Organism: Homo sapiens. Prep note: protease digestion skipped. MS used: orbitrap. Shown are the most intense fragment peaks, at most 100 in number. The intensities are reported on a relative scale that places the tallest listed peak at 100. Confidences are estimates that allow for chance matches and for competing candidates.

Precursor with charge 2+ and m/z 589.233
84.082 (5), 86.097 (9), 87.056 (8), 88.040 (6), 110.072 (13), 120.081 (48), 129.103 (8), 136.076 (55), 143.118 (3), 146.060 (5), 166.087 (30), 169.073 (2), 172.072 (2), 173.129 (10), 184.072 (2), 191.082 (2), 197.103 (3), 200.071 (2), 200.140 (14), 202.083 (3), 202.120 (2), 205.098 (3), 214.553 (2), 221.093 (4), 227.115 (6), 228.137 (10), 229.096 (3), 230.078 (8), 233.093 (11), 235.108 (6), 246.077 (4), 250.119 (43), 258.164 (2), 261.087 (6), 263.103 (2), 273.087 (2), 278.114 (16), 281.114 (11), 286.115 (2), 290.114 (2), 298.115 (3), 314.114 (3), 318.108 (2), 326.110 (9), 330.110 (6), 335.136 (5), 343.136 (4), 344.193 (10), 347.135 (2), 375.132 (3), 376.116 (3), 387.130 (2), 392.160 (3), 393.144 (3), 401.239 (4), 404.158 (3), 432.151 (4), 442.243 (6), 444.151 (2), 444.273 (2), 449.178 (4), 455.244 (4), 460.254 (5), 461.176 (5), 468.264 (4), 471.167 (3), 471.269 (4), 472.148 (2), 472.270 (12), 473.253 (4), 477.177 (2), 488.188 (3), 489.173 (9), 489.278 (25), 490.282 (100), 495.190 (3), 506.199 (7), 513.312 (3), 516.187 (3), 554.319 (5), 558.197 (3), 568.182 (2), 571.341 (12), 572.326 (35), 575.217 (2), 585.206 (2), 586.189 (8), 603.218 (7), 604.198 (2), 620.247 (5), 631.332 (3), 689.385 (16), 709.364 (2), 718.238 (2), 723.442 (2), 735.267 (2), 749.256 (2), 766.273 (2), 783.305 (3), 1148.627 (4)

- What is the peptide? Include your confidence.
  NYGGGGNYNDF
ID confidence: 0.99

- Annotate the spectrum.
  87.06: a1
88.04: immonium D
120.08: immonium F
136.08: immonium Y
166.09: y1
172.07: internal GGG
229.10: internal GGN
250.12: a2
261.09: b2-NH3
263.10: y2-H2O
278.11: b2
281.11: y2
286.12: internal GGGN
318.11: b3-NH3
335.14: b3
375.13: b4-NH3
392.16: b4
393.14: internal YND
432.15: b5-NH3
449.18: b5
488.19: b6-H2O
489.17: b6-NH3
506.20: b6
603.22: b7-NH3
620.25: b7
766.27: b8-NH3
783.31: b8

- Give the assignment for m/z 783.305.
  m/z: 783.305 | Ion: b8 | Description: the first 8 residues (NYGGGGNY), charge 1+

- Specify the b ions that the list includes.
  b2, b3, b4, b5, b6, b7 and b8.